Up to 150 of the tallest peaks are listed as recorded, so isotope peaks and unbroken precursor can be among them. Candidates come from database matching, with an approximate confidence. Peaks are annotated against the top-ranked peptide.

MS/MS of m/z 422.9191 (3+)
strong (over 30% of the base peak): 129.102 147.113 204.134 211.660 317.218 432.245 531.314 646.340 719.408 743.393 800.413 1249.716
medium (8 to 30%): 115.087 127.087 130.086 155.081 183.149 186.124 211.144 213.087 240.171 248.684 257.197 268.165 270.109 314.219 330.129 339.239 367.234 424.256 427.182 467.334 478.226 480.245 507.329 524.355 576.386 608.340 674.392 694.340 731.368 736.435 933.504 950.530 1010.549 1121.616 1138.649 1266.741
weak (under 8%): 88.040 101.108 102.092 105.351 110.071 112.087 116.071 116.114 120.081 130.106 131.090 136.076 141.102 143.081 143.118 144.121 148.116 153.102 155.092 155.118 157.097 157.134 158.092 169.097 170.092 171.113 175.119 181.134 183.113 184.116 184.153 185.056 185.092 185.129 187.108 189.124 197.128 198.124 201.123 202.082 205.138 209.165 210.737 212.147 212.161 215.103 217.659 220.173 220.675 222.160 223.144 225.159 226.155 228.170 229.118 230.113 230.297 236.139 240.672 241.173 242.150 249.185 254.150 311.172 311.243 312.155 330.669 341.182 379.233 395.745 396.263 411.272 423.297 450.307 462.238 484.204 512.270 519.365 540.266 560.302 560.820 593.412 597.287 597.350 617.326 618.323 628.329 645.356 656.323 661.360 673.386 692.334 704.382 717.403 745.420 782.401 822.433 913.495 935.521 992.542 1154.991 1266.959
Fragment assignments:
88.040  D immonium
101.108  a1
127.087  GP-CO internal
129.102  b2++
130.086  y1-NH3
131.090  y1-NH3 M+1
143.118  IG-CO internal
144.121  IG-CO internal M+1
147.113  y1
148.116  y1 M+1
155.081  GP internal
171.113  IG internal
183.149  PI-CO internal
184.153  PI-CO internal M+1
185.092  PD-CO internal
186.124  y2-H2O
187.108  y2-NH3
201.123  DL-CO internal
204.134  y2
205.138  y2 M+1
211.144  PI internal
212.147  PI internal M+1
213.087  PD internal
215.103  DV internal
226.155  KP internal
229.118  DL internal
240.171  b2-NH3
241.173  b2-NH3 M+1
257.197  b2
268.165  PIG internal
270.109  GPD internal
312.155  PDV internal
317.218  y3
330.129  DVD internal
339.239  KPI internal
396.263  KPIG internal
427.182  PDVD internal
432.245  y4
450.307  b4-NH3
467.334  b4
480.245  PIGPD internal
507.329  b5-NH3
524.355  b5
531.314  y5
540.266  PDVDL internal
560.820  b11++
597.287  PDVDLG internal
628.329  y6-H2O
646.340  y6
719.408  b7-NH3
736.435  b7
743.393  y7
782.401  y8-H2O
800.413  y8
913.495  y9
933.504  b9-NH3
950.530  b9
992.542  y10-H2O
1010.549  y10
1121.616  y11-NH3
1138.649  y11
1266.741  p
Candidate: KKPIGPDVDLGK
Confidence in the match: firm
Chemical formula: C57H99N15O17
Calculated mass: 1265.7343 Da
Precursor error: +0.9 ppm
Cleavages seen: 11 of 11
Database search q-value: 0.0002
Protein match: AAA family ATPase, CDC48 subfamily protein (cdc48-6, A0A060HU21)
Protein positions: 634-645
Protein's organism: Nitrososphaera viennensis
Observed mass: 1265.735 Da

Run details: Sample species: Nitrososphaera viennensis EN76. Experimental condition: strain: EN76; material: membrane fraction; medium: freshwater medium with ammonium chloride and pyruvate; setting: continuous bioreactor culture; extract: n-dodecyl-beta-D-maltoside solubilised membrane proteins, gel bands. The protease here was trypsin. Data acquired on Q Exactive HF. Fragments with a clear isotope pattern were recalculated as singly charged ions.